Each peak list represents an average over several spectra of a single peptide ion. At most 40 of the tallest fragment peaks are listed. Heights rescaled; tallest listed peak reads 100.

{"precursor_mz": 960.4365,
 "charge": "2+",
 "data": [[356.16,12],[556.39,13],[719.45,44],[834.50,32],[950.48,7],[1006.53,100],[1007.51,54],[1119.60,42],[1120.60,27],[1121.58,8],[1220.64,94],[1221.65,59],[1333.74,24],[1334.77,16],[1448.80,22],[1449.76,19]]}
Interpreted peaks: 556.39 = y4, 719.45 = y5, 834.50 = y6, 1006.53 = y8, 1119.60 = y9, 1220.64 = y10, 1333.74 = y11, 1448.80 = y12, 1007.51 = y8 M+1, 1120.60 = y9 M+1, 1221.65 = y10 M+1, 1334.77 = y11 M+1, 1449.76 = y12 M+1
Potential peptides:
1. DVEQDITLGDDYFFSR	0.99
Modifications: none
Calculated mass: 1918.8585 Da
Cleavages seen: 8 of 15
Order taken from the database: D1-Q4, G9-D10, F13-R16

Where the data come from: Taxon: Zea mays. Fragmentation technique: HCD. Low-resolution MS/MS; allow 0.5 m/z on fragment masses.